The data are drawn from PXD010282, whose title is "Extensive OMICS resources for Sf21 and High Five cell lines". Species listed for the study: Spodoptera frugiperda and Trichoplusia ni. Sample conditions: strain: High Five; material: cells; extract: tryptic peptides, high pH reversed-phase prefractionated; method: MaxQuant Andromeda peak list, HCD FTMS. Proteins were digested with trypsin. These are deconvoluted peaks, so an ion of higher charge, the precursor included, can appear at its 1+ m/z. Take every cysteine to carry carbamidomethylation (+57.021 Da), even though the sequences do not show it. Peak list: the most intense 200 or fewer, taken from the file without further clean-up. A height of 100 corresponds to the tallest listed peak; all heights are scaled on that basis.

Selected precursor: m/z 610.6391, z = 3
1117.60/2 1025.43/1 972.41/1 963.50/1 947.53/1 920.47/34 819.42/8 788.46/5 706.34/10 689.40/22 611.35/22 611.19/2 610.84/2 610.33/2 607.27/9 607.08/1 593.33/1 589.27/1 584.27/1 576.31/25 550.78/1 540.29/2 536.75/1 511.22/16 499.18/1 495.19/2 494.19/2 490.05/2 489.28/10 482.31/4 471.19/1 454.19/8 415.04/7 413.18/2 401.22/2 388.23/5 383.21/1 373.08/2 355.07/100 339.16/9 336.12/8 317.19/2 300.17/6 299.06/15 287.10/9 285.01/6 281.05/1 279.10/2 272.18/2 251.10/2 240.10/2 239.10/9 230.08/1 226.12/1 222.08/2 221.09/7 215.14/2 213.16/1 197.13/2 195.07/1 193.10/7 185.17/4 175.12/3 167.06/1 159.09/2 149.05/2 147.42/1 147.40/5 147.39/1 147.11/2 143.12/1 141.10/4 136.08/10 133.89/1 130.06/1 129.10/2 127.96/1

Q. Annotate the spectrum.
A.
m/z 175.12: y1
m/z 317.19: y3
m/z 388.23: y4
m/z 489.28: y5
m/z 576.31: y6
m/z 689.40: y7
m/z 788.46: y8
m/z 1117.60: y13
m/z 336.12: b3
m/z 499.18: b4
m/z 300.17: y3-NH3
m/z 193.10: a2
m/z 471.19: a4
m/z 136.08: immonium Y

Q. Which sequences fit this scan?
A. GYDYITGGGGTVLSTAAAR
Estimated confidence: 99%

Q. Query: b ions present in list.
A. b3 and b4.

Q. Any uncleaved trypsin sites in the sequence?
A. No site was missed.